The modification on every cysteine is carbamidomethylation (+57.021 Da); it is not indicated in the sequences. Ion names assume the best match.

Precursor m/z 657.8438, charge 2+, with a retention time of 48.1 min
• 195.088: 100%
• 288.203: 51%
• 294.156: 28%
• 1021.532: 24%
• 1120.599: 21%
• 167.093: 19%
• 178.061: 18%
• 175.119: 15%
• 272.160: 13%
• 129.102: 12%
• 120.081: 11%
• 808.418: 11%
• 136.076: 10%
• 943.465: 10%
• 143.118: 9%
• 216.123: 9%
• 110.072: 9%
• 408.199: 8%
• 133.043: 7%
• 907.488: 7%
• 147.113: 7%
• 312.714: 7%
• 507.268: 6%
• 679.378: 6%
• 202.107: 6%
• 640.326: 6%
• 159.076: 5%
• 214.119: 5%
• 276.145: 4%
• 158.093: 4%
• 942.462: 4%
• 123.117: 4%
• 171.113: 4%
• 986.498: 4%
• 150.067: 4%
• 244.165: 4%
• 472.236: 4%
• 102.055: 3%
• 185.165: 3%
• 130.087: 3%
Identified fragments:
m/z 175.119: y1 +R
m/z 288.203: y2 +L
m/z 679.378: y5 +LYD
m/z 808.418: y6 +E
m/z 907.488: y7 +V
m/z 1021.532: y8 +N
m/z 1120.599: y9 +V
m/z 195.088: b2 +GH
m/z 294.156: b3 +V
m/z 408.199: b4 +N
m/z 507.268: b5 +V
m/z 158.093: y1-NH3
m/z 276.145: b3-H2O
m/z 167.093: a2
m/z 214.119: int(VN)
m/z 102.055: immonium E
m/z 110.072: immonium H
m/z 136.076: immonium Y
Possible sequences:
1. GHVNVELYDLR - 0.99
PTMs: none
Formula: C58H91N17O18
Calculated mass: 1313.6728 Da
Error: +0.2 ppm
Cleavages seen: 7 of 10
Protein match: WD repeat domain phosphoinositide-interacting protein 3 (Esi_0515_0001, D7G3N5)

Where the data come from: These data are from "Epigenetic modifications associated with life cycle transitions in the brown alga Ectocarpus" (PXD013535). The sample derives from Ectocarpus siliculosus. Conditions of this sample: strain: Ec32; material: histones from isolated nuclei; extract: acid-extracted histones, SDS-PAGE gel band, protease digest. For digestion, trypsin was used. The mass spectrometer used was Q Exactive HF-X, with HCD as the fragmentation method.